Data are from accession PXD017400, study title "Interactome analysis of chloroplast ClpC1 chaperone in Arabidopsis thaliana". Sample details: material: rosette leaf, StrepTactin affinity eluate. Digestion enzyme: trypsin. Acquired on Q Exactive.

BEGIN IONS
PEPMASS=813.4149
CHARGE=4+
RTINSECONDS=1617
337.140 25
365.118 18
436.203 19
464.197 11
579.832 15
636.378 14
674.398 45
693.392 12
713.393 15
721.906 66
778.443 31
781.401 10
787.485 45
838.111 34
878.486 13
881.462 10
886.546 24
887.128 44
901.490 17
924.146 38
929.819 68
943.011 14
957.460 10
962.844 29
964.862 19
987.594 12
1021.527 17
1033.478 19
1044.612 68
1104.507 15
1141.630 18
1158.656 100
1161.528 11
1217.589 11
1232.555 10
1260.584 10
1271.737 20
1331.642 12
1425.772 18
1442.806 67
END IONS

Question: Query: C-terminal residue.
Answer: It is arginine (R).

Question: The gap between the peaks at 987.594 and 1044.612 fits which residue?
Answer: gap=57.018; residue=glycine (G); residue mass=57.021

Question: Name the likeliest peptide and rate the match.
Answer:
#1 GCGFVQFANRQSAEEAIGNLNGTVIGKNTVR, 99%

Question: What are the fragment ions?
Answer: 436.203 = a5, 464.197 = b5, 579.832 = y11^2, 636.378 = y12^2, 674.398 = y6, 693.392 = y13^2, 713.393 = y14-NH3^2, 721.906 = y14^2, 778.443 = y15^2, 787.485 = y7, 838.111 = y24^3, 878.486 = y17^2, 886.546 = y8, 887.128 = y25^3, 929.819 = y26^3, 943.011 = y18^2, 962.844 = y27^3, 987.594 = y9, 1044.612 = y10, 1141.630 = y11-NH3, 1158.656 = y11, 1271.737 = y12, 1425.772 = y14-NH3, 1442.806 = y14

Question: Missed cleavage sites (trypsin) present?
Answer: The number of missed sites is 2: after R10 and K27.